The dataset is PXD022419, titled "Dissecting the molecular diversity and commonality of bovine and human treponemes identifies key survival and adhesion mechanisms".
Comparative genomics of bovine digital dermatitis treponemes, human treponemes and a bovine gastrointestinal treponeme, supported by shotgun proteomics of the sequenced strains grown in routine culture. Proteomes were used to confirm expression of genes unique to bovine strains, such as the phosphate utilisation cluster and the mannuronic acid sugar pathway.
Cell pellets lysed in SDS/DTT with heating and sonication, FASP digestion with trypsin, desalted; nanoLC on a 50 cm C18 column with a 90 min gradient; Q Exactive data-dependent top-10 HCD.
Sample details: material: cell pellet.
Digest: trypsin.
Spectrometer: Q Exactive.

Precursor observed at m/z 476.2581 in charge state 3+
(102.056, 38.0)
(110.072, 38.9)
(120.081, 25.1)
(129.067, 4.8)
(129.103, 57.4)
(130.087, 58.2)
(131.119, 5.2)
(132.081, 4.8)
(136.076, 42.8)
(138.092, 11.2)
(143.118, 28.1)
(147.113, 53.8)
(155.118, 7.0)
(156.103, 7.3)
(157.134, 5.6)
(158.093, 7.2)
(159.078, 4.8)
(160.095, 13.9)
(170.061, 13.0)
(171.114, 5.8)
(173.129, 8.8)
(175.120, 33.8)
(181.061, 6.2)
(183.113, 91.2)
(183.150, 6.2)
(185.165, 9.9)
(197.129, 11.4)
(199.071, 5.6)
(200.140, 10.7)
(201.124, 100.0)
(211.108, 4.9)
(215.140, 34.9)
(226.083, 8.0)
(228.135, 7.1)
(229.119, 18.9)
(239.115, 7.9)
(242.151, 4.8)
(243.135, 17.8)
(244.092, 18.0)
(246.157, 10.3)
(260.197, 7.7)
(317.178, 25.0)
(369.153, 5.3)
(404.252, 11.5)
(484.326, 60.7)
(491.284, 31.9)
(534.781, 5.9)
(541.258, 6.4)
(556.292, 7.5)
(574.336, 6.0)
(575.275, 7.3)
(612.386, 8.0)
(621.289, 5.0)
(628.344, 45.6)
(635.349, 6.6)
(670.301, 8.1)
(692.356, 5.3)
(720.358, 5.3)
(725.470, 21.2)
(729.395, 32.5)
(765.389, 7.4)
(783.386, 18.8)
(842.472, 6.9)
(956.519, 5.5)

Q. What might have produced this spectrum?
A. EVLENLTHSSGIK
Estimated probability: 99%

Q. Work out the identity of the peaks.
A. 102.056 = a1; 110.072 = imm H; 129.103 = y1-18; 130.087 = y1-17; 147.113 = y1; 201.124 = a2; 211.108 = b2-18; 229.119 = b2; 260.197 = y2; 369.153 = HSSG internal; 404.252 = y4; 491.284 = y5; 628.344 = y6; 729.395 = y7; 842.472 = y8; 956.519 = y9

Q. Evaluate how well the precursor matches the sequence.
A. The m/z calculates to 476.2561, so the error is +4.3 ppm.

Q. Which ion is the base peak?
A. The m/z 201.124 peak is a2, meaning the first 2 residues (EV), charge 1+, minus CO.

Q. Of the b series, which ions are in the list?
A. b2.

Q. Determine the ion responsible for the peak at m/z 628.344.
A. The m/z 628.344 peak is y6, meaning the last 6 residues (HSSGIK), charge 1+.